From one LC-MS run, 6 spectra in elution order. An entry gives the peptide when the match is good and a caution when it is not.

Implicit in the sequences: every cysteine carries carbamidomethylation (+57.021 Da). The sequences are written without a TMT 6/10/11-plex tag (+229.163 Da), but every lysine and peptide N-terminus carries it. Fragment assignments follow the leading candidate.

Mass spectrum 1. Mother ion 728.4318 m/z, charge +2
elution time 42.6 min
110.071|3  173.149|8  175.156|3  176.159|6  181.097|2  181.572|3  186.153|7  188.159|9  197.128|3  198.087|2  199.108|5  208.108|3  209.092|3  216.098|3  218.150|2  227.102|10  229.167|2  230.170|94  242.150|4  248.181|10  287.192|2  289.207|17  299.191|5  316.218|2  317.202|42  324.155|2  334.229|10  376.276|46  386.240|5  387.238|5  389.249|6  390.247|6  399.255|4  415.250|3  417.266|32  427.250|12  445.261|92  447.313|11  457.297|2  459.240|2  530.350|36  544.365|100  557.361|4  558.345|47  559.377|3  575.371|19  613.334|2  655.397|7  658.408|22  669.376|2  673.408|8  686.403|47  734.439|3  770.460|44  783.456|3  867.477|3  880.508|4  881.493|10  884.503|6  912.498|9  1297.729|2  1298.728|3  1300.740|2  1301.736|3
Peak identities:
544.365,y3
230.170,tag ion
445.261,b2
558.345,b3
686.403,b4
376.276,y1
770.460,y5
317.202,b1
530.350,a3
417.266,a2
658.408,a4
289.207,a1
427.250,b2-H2O
447.313,y2
881.493,y6-NH3
227.102,PE internal
912.498,b6
673.408,y4
655.397,y4-H2O
884.503,a6
199.108,PE-CO internal
242.150,QL internal
880.508,y6-H2O
209.092,PE-H2O internal
783.456,b5
669.376,b4-NH3
324.155,PEP internal
Interpretation: SQLQPEPAK
Certainty: secure
Share of listed intensity explained: 82%
Species: Mus musculus
Residues whose order the peaks leave open: none

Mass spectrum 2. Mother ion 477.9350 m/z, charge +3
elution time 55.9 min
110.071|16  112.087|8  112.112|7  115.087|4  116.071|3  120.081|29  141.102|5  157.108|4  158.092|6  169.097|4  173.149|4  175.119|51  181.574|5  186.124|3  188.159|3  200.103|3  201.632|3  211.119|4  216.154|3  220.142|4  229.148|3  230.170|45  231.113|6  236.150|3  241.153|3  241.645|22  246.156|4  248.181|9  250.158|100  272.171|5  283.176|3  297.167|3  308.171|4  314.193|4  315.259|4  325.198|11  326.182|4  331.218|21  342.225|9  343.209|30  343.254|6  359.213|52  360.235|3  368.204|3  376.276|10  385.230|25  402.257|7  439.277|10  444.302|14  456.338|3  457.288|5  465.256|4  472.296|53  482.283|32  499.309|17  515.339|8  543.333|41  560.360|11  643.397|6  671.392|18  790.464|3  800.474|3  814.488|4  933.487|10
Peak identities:
250.158,y4(2+)
472.296,b2
359.213,b1
175.119,y1
230.170,tag ion
543.333,b3
482.283,y4-NH3
120.081,imm F
385.230,y3-NH3
241.645,y4-NH3(2+)
331.218,y2
671.392,b4
499.309,y4
444.302,a2
325.198,PAR internal
933.487,b6
112.087,imm R-NH3
515.339,a3
402.257,y3
643.397,a4
158.092,y1-NH3
141.102,PA-CO internal
314.193,y2-NH3
169.097,PA internal
157.108,y1-H2O
201.632,y3(2+)
200.103,AQ internal
Interpretation: ELAQFDPARR
Certainty: secure
Share of listed intensity explained: 74%
Species: Mus musculus
Residues whose order the peaks leave open: F5-D6

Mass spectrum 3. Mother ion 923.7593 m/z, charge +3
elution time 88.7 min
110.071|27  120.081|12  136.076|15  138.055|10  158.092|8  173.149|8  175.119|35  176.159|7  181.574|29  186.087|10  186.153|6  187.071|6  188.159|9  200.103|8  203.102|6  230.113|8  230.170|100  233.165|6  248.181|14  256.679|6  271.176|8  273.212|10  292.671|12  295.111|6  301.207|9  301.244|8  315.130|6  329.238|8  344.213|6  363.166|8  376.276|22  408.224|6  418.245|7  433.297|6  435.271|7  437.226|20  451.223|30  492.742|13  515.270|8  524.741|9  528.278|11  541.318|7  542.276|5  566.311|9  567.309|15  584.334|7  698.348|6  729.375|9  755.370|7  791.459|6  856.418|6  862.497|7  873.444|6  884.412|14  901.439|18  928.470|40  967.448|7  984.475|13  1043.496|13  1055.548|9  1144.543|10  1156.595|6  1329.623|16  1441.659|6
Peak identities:
230.170,tag ion
928.470,y7
175.119,y1
901.439,b6-CH4SO
1329.623,y11
136.076,imm Y
1043.496,y8
120.081,imm F
1144.543,y9
566.311,y4
729.375,y5
363.166,AQY internal
271.176,y2-NH3
158.092,y1-NH3
418.245,y3-NH3
435.271,y3
584.334,b3-CH4SO
967.448,y16(2+)
315.130,DAQ internal
Interpretation: M[Oxidation]RDMGEM[Oxidation]VTQGQTDAQYMFLR
Certainty: outside chance
Competing matches: MRDM[Oxidation]GEM[Oxidation]VTQGQTDAQYMFLR, outside chance; M[Oxidation]RDM[Oxidation]GEMVTQGQTDAQYMFLR, outside chance
The peaks do not settle the modification site.
Species: Mus musculus

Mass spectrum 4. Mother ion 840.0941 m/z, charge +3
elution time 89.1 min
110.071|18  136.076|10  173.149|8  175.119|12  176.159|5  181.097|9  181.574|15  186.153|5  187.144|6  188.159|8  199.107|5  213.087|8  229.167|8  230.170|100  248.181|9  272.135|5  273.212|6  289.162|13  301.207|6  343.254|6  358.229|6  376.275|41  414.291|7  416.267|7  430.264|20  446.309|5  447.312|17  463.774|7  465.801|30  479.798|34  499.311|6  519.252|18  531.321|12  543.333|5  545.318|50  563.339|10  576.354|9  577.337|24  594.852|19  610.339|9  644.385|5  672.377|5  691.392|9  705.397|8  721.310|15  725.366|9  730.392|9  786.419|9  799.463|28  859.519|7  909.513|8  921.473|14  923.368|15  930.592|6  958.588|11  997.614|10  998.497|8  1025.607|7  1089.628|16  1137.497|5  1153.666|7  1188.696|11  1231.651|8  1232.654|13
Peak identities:
230.170,tag ion
577.337,b8(2+)
519.252,y4
721.310,y6
923.368,y8
289.162,y2
175.119,y1
997.614,a7
691.392,b10(2+)
909.513,b6-NH3
1153.666,b8
463.774,b6(2+)
1025.607,b7
272.135,y2-NH3
1137.497,y10
Interpretation: WRPSIGVQVETISDSDTENR
Certainty: probable
Share of listed intensity explained: 30%
Species: Mus musculus
Residues whose order the peaks leave open: W1-G6, V9-E10, T11-I12, S13-D14, S15-D16, T17-E18
Likely co-fragmented peptide: KGESVMVVPTLSEEEAK (3+), giving y1 376.275, y2 447.312, y3 576.354, y4 705.397, y6 921.473, y9 1232.654

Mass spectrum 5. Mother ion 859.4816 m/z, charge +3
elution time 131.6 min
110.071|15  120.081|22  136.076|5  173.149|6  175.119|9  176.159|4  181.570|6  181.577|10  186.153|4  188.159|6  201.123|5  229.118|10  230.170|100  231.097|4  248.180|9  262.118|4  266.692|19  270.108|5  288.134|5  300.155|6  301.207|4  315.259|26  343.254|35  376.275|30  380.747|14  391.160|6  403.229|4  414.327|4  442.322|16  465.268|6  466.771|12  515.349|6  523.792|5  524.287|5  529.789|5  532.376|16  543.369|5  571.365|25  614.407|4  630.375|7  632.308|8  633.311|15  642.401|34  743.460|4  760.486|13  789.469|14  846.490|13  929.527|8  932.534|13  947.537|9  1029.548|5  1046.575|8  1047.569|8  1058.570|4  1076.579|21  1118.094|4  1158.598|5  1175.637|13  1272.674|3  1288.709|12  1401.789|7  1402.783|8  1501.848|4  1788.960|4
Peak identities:
230.170,tag ion
343.254,b1
642.401,b4
376.275,y1
315.259,a1
571.365,b3
120.081,imm F
1076.579,b8
266.692,y2(2+)
532.376,y2
442.322,b2
380.747,y4(2+)
789.469,b5
846.490,b6
932.534,y6
760.486,y4
466.771,y6(2+)
1288.709,y9
229.118,VE internal
947.537,b7
929.527,b7-H2O
1402.783,y10+i
1046.575,y7
1401.789,y10
630.375,y3-NH3
515.349,y2-NH3
300.155,VEA internal
201.123,VE-CO internal
1158.598,y8-NH3
543.369,a3
523.792,y7(2+)
1029.548,y7-NH3
1058.570,b8-H2O
414.327,a2
743.460,y4-NH3
231.097,TE internal
614.407,a4
Interpretation: IVEAFGTEVLLENGDIDRK
Certainty: secure
Share of listed intensity explained: 76%
Species: Mus musculus
Residues whose order the peaks leave open: L11-E12, G14-D15, I16-D17

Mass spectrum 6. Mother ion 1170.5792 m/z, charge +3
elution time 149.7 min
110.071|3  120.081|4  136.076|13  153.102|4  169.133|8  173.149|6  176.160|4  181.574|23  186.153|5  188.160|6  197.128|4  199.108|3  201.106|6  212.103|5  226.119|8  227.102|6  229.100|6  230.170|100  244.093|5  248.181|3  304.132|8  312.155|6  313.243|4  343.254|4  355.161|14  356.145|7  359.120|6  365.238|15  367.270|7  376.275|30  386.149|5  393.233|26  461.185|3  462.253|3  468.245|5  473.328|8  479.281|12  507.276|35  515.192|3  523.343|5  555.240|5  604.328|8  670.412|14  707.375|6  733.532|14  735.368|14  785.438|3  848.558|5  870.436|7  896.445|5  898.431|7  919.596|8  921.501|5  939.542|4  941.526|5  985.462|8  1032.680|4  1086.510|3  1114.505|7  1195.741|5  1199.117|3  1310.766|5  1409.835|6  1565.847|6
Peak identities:
230.170,tag ion
507.276,b2
376.275,y1
393.233,b1
365.238,a1
670.412,y3
735.368,b4
136.076,imm Y
479.281,a2
604.328,b3
985.462,b6
356.145,PEE internal
1114.505,b7
870.436,a5
898.431,b5
312.155,PVD internal
707.375,a4
359.120,DQD internal
1565.847,y11
555.240,PVDQD internal
941.526,y6
523.343,y2
921.501,y13(2+)
120.081,imm F
785.438,y4
1086.510,a7
Interpretation: YNPMYSEPVDQDYLPEELRGVDFFK
Certainty: secure
Share of listed intensity explained: 61%
Species: Mus musculus
Residues whose order the peaks leave open: P8-D12, Y13-L14, P15-R19, G20-V21

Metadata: The sample was sourced from Mus musculus. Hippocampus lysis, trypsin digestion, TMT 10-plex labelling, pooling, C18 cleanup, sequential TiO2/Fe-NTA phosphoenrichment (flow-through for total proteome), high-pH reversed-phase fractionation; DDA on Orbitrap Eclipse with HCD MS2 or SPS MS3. Experimental condition: strain: C57BL/6J background; material: hippocampus; time: postnatal day 20; extract: total proteome (phospho-enrichment flow-through), high-pH reversed-phase fraction; tmt mix: 5 control and 5 Ndr1/2 double knockout hippocampi; fraction: high-pH fraction 4. Proteins were subjected to digestion with trypsin. Instrument = Orbitrap Eclipse; fragmentation = HCD.